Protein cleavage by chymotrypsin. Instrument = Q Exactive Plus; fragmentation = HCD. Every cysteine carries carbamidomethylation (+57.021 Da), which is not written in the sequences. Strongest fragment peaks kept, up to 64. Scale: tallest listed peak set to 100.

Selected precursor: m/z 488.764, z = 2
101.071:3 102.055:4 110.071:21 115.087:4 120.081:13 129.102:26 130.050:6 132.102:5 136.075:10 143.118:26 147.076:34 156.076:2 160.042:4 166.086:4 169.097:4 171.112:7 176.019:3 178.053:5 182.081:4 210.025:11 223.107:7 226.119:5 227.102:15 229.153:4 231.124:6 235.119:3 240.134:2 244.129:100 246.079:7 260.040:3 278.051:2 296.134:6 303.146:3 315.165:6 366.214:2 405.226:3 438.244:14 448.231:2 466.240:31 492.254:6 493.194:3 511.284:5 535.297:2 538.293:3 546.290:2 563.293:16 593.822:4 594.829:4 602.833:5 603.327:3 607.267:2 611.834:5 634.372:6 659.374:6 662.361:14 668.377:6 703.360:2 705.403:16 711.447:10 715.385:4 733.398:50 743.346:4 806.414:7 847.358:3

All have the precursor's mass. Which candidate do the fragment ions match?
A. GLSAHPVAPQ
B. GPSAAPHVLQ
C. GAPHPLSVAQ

Answer: A
Matched b and y ion counts: 10 for A, 1 for B and 2 for C.

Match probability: 99%
Assigned peaks: y1 (147.076); y2 (244.129); y3 (315.165); y5 (511.284); y8 (806.414); b2 (171.112); b5 (466.240); b6 (563.293); b7 (662.361); b8 (733.398); y1-NH3 (130.050); y2-H2O (226.119); y2-NH3 (227.102); b3-H2O (240.134); b5-H2O (448.231); b8-H2O (715.385); a2 (143.118); a5 (438.244); a6 (535.297); a8 (705.403); internal-AP (169.097); internal-HP (235.119); internal-SAH (296.134); internal-AHPV (405.226); imm Q (101.071); imm H (110.071)